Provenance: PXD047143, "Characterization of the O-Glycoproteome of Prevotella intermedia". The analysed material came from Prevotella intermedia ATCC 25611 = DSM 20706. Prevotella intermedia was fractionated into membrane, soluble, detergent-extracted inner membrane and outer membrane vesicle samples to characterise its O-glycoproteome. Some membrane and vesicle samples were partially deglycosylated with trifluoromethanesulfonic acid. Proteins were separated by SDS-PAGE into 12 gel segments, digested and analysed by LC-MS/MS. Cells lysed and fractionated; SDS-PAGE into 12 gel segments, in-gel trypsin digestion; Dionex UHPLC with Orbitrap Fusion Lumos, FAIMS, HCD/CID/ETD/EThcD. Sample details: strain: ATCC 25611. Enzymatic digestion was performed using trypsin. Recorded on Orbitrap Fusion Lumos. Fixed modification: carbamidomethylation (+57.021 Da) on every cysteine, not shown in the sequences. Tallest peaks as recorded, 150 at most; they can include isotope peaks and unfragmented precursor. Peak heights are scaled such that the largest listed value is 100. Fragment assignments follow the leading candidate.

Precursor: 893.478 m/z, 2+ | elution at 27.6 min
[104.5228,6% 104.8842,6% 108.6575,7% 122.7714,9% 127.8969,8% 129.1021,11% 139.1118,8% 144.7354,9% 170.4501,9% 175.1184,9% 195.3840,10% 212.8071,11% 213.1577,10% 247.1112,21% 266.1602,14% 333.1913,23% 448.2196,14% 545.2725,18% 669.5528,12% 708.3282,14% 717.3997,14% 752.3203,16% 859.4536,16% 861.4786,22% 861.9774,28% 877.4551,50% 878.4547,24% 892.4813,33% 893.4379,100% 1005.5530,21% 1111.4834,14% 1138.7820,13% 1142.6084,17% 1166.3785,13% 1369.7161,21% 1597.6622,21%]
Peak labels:
ion	m/z
y2+	333.1913
y3+	448.2196
y7+	877.4551
y8+	1005.5530
y9+	1142.6084
y11+	1369.7161
b2+	247.1112
y1-H2O+	129.1021
y7-H2O+	859.4536
b7-CH4SO+	717.3997
prec-CH4SO++	861.4786
PGFKD internal	545.2725
prec-CH4SO++ isotope	861.9774
y7+ isotope	878.4547
Peptide candidates:
1. VM[+15.9949]VANIHKPGFKDWK	very strong, 99%
Mods: oxidation on M2 | Formula: C83H128N22O20S | Monoisotopic mass: 1784.9396 Da | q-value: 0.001 | Neutral mass: 1784.941 Da | Order taken from the database: V1-M2, V3-A4, N5-I6, P9-K12, W14-K15